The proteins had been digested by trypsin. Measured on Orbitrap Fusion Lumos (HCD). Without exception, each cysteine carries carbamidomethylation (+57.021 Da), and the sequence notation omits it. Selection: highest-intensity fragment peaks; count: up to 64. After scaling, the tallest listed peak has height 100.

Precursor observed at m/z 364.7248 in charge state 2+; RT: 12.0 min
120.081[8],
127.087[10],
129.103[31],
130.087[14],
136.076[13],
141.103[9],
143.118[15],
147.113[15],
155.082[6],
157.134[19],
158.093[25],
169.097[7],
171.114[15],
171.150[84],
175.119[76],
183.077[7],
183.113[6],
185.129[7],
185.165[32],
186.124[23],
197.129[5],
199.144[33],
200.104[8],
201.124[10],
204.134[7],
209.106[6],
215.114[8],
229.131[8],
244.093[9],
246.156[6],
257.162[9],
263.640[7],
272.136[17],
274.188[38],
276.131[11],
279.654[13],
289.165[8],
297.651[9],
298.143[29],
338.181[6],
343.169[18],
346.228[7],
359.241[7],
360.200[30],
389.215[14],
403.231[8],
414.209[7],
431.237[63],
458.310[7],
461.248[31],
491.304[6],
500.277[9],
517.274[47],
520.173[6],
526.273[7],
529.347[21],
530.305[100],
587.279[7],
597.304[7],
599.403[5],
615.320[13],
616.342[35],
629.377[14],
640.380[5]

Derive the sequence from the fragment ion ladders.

Precursor m/z = 364.7248, charge = 2+, neutral mass = 727.435 Da.

With water plus a proton (19.018) as the starting point, the y ladder from the C-terminus reads:
y1 175.119: +156.101 = R
y? 289.165: +114.046 = maybe N, or G + G
y? 360.200: +71.035 = A
y? 431.237: +71.037 = A
y? 530.305: +99.068 = V
y? 629.377: +99.072 = V
The gap from the last y ion to the whole peptide (MH+) is 99.07, which corresponds to V

What the steps support is VVVAA<gap 114.046>R; they leave the rest open.

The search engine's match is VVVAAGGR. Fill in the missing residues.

Gap 114.046 -> GG (114.043)
Peptide mass: 727.434 Da (calculated).

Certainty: 0.99
Labelled peaks: 143.118 [internal-VA-CO], 158.093 [y1-NH3], 171.114 [internal-VA], 171.150 [a2], 175.119 [y1], 199.144 [b2], 200.104 [internal-AAG], 215.114 [y2-NH3], 272.136 [y3-NH3], 289.165 [y3], 343.169 [y4-NH3], 360.200 [y4], 414.209 [y5-NH3], 431.237 [y5], 530.305 [y6], 629.377 [y7]